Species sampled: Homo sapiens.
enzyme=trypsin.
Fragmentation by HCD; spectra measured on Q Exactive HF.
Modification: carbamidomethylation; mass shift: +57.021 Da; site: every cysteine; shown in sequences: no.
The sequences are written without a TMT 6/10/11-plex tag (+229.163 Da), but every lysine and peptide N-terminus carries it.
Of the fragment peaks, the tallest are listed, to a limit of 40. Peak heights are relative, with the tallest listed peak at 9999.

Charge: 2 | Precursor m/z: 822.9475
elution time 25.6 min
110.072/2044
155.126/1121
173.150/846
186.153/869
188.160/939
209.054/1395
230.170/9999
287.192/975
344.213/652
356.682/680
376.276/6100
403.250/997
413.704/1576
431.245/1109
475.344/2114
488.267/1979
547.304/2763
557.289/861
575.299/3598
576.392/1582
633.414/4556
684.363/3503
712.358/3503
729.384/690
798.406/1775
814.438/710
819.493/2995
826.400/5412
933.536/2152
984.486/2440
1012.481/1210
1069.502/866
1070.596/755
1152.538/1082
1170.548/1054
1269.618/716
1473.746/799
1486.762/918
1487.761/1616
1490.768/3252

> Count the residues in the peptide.
The peptide has 12 residues.

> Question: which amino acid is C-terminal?
K, lysine.

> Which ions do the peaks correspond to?
  376.276 y(1)
  475.344 y(2)
  576.392 y(3)
  633.414 y(4)
  819.493 y(5)
  933.536 y(6)
  1070.596 y(7)
  287.192 b(1)
  344.213 b(2)
  431.245 b(3)
  488.267 b(4)
  575.299 b(5)
  712.358 b(6)
  356.682 b(6)^2
  826.400 b(7)
  413.704 b(7)^2
  1012.481 b(8)
  1069.502 b(9)
  1170.548 b(10)
  1269.618 b(11)
  557.289 b(5)-H2O
  1152.538 b(10)-H2O
  403.250 a(3)
  547.304 a(5)
  684.363 a(6)
  798.406 a(7)
  984.486 a(8)
  814.438 prec-NH3^2
  110.072 imm(H)
  230.170 intact tag

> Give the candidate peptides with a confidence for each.
GGSGSHNWGTVK (confidence 99%)

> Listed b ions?
b1, b2, b3, b4, b5, b6, b7, b8, b9, b10 and b11.

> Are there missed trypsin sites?
The peptide contains none.